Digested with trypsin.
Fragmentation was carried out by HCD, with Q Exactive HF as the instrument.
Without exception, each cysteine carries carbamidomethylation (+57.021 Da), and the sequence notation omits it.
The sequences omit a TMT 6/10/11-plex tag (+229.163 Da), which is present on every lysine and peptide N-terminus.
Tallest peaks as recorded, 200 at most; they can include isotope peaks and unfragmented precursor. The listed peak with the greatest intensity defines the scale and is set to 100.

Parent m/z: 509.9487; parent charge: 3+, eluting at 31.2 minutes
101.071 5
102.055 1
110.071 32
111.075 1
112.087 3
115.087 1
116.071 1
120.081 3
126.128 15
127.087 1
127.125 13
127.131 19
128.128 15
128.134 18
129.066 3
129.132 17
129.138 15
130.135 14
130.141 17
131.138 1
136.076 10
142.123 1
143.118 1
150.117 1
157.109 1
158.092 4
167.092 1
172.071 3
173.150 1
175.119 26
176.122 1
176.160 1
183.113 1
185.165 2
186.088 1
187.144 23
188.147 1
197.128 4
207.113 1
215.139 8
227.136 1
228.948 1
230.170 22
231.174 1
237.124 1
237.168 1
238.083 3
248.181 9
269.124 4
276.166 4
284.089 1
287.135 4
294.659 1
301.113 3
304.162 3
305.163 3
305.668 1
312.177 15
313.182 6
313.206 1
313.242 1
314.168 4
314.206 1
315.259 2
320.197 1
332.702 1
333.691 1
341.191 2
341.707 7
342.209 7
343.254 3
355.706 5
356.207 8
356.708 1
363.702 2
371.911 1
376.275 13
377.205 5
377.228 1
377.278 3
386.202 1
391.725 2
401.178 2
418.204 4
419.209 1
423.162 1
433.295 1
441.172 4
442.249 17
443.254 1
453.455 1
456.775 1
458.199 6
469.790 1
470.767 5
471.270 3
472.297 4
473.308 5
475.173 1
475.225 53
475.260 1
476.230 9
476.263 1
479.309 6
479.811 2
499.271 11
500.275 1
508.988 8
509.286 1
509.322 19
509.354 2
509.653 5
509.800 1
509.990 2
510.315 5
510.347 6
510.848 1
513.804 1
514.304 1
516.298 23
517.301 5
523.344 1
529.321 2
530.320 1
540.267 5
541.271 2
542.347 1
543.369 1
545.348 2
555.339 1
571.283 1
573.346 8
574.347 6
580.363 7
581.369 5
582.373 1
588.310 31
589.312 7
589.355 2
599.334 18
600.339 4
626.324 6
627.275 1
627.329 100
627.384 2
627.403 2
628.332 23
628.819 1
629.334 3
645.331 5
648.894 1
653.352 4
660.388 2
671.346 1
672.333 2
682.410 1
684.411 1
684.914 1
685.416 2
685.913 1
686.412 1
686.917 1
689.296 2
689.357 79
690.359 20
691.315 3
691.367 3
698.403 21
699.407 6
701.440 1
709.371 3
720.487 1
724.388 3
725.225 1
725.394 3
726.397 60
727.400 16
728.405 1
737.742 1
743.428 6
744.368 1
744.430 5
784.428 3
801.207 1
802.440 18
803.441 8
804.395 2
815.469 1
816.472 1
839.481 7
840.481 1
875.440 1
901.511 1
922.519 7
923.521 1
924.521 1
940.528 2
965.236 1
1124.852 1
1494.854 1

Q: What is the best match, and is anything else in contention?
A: PDGQVITIGNER (99%)

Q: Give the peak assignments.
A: {"101.07": "Imm-Q", "102.06": "Imm-E", "112.09": "Imm-R-NH3", "126.13": "reporter ion", "127.13": "reporter ion", "127.13": "reporter ion", "128.13": "reporter ion", "128.13": "reporter ion", "129.13": "reporter ion", "129.14": "reporter ion", "130.14": "reporter ion", "130.14": "reporter ion", "131.14": "reporter ion", "157.11": "y_1-H2O", "158.09": "y_1-NH3", "172.07": "internal-GN", "175.12": "y_1", "176.12": "y_1 isotope", "186.09": "internal-GQ", "187.14": "internal-IT-CO", "188.15": "internal-IT-CO isotope", "197.13": "internal-IT-H2O", "215.14": "internal-IT", "230.17": "intact tag", "231.17": "intact tag isotope", "287.14": "y_2-NH3", "294.66": "y_5^2+", "301.11": "internal-DGQ", "304.16": "y_2", "314.21": "internal-VIT", "386.20": "internal-TIGN", "401.18": "y_3-NH3", "418.20": "y_3", "419.21": "y_3 isotope", "442.25": "b_2", "443.25": "b_2 isotope", "458.20": "y_4-NH3", "475.23": "y_4", "476.23": "y_4 isotope", "499.27": "b_3", "500.28": "b_3 isotope", "571.28": "y_5-NH3", "588.31": "y_5", "589.31": "y_5 isotope", "599.33": "a_4", "600.34": "a_4 isotope", "627.33": "b_4", "628.33": "b_4 isotope", "629.33": "b_4 2nd isotope", "671.35": "y_6-H2O", "672.33": "y_6-NH3", "689.36": "y_6", "690.36": "y_6 isotope", "691.37": "y_6 2nd isotope", "698.40": "a_5", "699.41": "a_5 isotope", "709.37": "b_5-NH3", "726.40": "b_5", "727.40": "b_5 isotope", "728.41": "b_5 2nd isotope", "784.43": "y_7-H2O", "802.44": "y_7", "803.44": "y_7 isotope", "839.48": "b_6", "840.48": "b_6 isotope", "901.51": "y_8", "922.52": "b_7-H2O", "923.52": "b_7-H2O isotope", "924.52": "b_7-H2O 2nd isotope", "940.53": "b_7"}

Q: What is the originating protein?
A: Beta-actin (A0A2D1N4Z5), residues 244 to 255; it is shared, with other genes numbering 3.